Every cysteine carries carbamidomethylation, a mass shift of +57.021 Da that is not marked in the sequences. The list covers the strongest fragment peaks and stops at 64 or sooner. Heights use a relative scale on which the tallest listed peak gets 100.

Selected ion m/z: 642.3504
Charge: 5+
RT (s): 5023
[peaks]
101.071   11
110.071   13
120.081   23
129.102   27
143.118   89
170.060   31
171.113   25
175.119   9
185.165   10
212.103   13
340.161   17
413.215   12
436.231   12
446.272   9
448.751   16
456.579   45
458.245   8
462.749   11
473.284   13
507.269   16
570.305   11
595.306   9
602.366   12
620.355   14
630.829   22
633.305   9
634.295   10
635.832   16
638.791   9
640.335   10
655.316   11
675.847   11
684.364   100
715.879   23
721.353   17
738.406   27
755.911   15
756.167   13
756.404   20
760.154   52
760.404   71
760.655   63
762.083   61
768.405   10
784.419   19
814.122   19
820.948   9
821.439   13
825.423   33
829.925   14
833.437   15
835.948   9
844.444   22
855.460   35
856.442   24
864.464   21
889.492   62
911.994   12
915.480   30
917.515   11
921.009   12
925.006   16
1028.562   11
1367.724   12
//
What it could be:
#1 GLPRN(+0.98)TQGVAGLGHAPISLPNQLASHFGLQR: 0.85
#2 GLPRNTQ(+0.98)GVAGLGHAPISLPNQLASHFGLQR: 0.05
Modifications: deamidation on N5
Formula: C141H227N45O41
Calculated mass: 3206.7061 Da
Precursor error: +3.0 ppm
Share of listed intensity explained: 61%
Measured neutral mass: 3206.716 Da
Order not shown by the fragments: G1-L2, P3-Q7, G11-H14, P16-I17, N21-Q22, S25-H26, G28-Q30
Annotated peaks, assuming the first: 175.12 [y1] | 473.28 [y4] | 620.36 [y5] | 844.44 [y7] | 915.48 [y8] | 458.25 [y8++] | 1028.56 [y9] | 635.83 [y11++] | 1367.72 [y12] | 684.36 [y12++] | 456.58 [y12+++] | 784.42 [y14++] | 889.49 [y16++] | 925.01 [y17++] | 738.41 [y21+++] | 762.08 [y22+++] | 171.11 [b2] | 768.41 [b7] | 825.42 [b8] | 413.22 [b8++] | 462.75 [b9++] | 715.88 [b15++] | 820.95 [b17++] | 864.46 [b18++] | 921.01 [b19++] | 570.31 [y10-NH3++] | 675.85 [y12-NH3++] | 855.46 [b18-H2O++] | 911.99 [b19-H2O++] | 143.12 [a2] | 212.10 [internal PN] | 340.16 [internal PNQ] | 655.32 [internal PRN(+0.98)TQG] | 101.07 [immonium Q] | 110.07 [immonium H] | 120.08 [immonium F]

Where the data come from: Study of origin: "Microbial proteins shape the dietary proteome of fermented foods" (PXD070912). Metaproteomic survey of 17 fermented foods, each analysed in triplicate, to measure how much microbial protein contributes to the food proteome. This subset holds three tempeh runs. Sample conditions: material: tempeh; extract: SDS lysate, S-Trap tryptic peptides. The digesting enzyme was trypsin. Fragment spectra were generated by HCD and measured on Orbitrap Exploris 480.